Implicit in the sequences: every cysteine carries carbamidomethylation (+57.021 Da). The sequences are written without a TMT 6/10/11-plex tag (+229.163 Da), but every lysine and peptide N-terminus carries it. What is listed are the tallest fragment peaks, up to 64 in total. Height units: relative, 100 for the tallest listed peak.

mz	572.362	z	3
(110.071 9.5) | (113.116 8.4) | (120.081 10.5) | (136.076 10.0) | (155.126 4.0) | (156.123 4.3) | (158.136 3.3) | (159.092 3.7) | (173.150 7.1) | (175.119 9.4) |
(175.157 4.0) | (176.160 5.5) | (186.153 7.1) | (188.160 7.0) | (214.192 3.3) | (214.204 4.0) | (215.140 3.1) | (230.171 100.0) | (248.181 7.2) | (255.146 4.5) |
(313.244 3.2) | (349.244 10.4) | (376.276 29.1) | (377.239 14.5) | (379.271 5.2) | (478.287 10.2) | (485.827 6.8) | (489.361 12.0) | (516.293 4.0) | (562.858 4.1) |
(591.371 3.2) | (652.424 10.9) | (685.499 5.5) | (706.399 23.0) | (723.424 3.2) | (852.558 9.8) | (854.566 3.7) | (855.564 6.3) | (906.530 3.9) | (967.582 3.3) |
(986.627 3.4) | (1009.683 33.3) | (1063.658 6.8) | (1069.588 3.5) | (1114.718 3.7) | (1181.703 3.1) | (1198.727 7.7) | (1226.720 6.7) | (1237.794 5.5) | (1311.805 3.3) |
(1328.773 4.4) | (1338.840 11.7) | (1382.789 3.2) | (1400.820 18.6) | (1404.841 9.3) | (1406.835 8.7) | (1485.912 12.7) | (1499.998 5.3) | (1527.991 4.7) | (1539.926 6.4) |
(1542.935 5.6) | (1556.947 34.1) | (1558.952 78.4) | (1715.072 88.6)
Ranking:
1) FTIDKYLK - confident
Molecular formula: C74[13C]12H138N13[15N]3O19
Calculated mass: 1714.0638 Da
Intensity explained: 53%
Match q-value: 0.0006
Order taken from the database: none
Explained peaks:
intact tag 230.171
parent 1715.072
y4 1009.683
y1 376.276
b4 706.399
b1 377.239
y2 489.361
y7 1338.840
y3 652.424
imm. F 120.081
a1 349.244
b2 478.287
imm. Y 136.076
a6 1198.727
b5 1063.658
b6 1226.720
y6 1237.794
y5++ 562.858
b3 591.371

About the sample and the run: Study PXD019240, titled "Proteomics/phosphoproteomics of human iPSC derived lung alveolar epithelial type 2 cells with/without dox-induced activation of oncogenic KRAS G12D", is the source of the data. The sample was obtained from Homo sapiens. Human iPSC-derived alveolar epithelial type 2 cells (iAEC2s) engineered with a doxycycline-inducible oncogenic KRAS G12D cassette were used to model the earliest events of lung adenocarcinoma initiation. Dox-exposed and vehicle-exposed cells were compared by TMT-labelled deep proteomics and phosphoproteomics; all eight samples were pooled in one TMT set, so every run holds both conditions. Recorded for this sample: strain: iPSC line with NKX2-1 GFP and SFTPC tdTomato reporters; material: iPSC-derived alveolar epithelial type 2 cells; genotype: doxycycline-inducible KRAS G12D in AAVS1; extract: whole proteome; tmt mix: doxycycline vs vehicle. Proteins were digested with trypsin. MS instrument: Q Exactive HF-X. Peaks come from MaxQuant's processed lists, in which most multiply charged fragments are given as 1+.